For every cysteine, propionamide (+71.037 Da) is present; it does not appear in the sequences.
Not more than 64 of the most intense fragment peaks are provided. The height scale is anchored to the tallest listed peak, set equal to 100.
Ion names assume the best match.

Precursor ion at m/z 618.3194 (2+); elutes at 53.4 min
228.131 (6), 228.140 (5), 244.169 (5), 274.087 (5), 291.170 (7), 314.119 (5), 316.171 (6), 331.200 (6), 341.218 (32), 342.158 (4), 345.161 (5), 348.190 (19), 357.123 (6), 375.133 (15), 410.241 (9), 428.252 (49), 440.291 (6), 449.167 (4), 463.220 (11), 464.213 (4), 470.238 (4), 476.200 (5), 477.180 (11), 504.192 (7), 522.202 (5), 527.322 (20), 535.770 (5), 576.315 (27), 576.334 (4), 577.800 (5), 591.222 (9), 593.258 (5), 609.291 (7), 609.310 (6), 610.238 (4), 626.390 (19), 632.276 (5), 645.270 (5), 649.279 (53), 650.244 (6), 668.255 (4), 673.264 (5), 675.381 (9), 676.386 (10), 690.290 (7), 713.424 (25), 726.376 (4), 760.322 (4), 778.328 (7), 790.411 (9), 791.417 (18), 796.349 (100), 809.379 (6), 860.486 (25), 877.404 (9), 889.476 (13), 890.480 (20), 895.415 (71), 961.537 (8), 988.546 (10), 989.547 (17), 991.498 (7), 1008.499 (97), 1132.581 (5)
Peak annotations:
291.170: y3+ +SGK
348.190: y4+ +G
463.220: y5+ +D
649.279: y7+ +GE
796.349: y8+ +F
895.415: y9+ +V
1008.499: y10+ +L
228.131: b2+ +NI
341.218: b3+ +L
440.291: b4+ +V
778.328: y8-H2O+
877.404: y9-H2O+
609.310: precursor-H2O++
449.167: int FGED
Top hit: NILVFGEDGSGK, 0.99
Modifications: none | Formula: C54H86N14O19 | Bond coverage: 7 of 11 | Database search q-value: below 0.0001 | Precursor neutral mass: 1234.624 Da | Order not shown by the fragments: N1-I2, G6-E7, S10-K12
Another precursor seems to contribute: CAVVDVPFGGAK [z=2] - b3+ 345.161, y6+ 576.315, y7+ 675.381, y8+ 790.411, y9+ 889.476, y10+ 988.546

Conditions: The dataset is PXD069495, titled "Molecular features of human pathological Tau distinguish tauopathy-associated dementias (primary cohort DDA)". Sample source (organism): Homo sapiens. Enzymatic digestion was performed using trypsin. The measurements were made on timsTOF Pro.